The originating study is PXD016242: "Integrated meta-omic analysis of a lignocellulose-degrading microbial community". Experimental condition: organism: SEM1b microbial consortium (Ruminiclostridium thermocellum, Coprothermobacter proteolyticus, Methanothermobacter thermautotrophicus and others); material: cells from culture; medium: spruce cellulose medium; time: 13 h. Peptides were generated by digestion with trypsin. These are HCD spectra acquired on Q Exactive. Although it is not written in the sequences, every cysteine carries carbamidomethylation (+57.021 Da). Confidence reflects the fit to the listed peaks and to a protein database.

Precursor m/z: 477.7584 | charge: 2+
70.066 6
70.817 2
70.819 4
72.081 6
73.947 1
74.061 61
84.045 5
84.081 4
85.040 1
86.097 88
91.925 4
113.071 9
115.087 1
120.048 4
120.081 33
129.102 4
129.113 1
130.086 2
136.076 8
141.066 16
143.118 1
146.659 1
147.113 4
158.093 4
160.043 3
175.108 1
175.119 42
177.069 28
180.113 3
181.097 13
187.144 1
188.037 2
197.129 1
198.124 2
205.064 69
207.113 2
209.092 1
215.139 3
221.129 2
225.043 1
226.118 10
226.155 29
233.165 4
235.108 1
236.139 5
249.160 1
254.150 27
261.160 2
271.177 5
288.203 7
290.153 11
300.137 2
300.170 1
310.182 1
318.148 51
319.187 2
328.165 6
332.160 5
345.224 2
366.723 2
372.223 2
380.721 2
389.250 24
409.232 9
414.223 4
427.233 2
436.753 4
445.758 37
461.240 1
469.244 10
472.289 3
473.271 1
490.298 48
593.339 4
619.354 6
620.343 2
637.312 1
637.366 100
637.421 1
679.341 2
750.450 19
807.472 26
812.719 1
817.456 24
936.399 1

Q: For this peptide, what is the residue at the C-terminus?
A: Arginine (R)

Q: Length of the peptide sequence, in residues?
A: Peptide length = 8 residues.

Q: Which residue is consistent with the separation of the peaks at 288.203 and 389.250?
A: Gap of 101.047 observed, consistent with residue mass 101.048 for threonine (T).

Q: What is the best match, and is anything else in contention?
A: M(+15.99)GLFTTIR
Confidence: very strong, 99%

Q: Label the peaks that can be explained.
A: immonium T = 74.061, immonium L/I = 86.097, a1 = 120.048, immonium F = 120.081, immonium R = 129.113, b2-CH4SO = 141.066, y1-NH3 = 158.093, y1 = 175.119, a2 = 177.069, TI-CO internal = 187.144, TI-H2O internal = 197.129, b2 = 205.064, TI internal = 215.139, LF-CO internal = 233.165, b3-CH4SO = 254.150, LF internal = 261.160, y2-NH3 = 271.177, y2 = 288.203, a3 = 290.153, b3-H2O = 300.137, y5-H2O^2 = 310.182, b3 = 318.148, y5^2 = 319.187, y6-H2O^2 = 366.723, y3-NH3 = 372.223, y3 = 389.250, prec-CH4SO^2 = 445.758, prec-NH3^2 = 469.244, y4-H2O = 472.289, y4-NH3 = 473.271, y4 = 490.298, y5-H2O = 619.354, y5-NH3 = 620.343, y5 = 637.366, y6 = 750.450, y7 = 807.472

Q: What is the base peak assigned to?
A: Peak m/z 637.366 -> y5: the last 5 residues (FTTIR), charge 1+.